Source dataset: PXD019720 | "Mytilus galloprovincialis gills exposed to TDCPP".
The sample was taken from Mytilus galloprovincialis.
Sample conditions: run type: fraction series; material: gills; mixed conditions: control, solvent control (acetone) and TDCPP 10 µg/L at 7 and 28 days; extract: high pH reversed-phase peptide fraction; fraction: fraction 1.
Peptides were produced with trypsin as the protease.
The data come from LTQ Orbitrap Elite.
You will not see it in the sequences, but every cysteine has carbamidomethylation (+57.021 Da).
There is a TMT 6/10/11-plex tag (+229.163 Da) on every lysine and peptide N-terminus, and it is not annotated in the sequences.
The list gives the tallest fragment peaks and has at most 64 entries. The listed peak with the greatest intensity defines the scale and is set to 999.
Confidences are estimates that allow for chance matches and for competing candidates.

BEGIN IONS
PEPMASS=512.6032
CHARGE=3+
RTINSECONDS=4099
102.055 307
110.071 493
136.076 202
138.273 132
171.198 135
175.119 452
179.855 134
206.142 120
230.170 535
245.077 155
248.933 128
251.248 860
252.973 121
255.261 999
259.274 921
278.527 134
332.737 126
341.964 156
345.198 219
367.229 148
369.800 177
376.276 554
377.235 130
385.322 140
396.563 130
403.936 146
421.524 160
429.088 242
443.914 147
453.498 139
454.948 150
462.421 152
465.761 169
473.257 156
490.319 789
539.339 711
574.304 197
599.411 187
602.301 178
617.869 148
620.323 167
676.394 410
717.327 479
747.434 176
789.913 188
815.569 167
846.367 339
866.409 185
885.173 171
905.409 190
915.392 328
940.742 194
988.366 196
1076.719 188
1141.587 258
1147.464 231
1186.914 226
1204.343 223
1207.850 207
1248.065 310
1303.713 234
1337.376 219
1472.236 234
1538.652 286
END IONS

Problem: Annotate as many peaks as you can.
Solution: 376.28 (y1); 490.32 (y2); 345.20 (b1); 473.26 (b2); 602.30 (b3); 717.33 (b4); 846.37 (b5); 915.39 (b6-H2O); 574.30 (a3); 102.06 (imm(E)); 230.17 (cleaved tag)

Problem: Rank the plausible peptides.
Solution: DQEDESLNK
Confidence in the match: 99%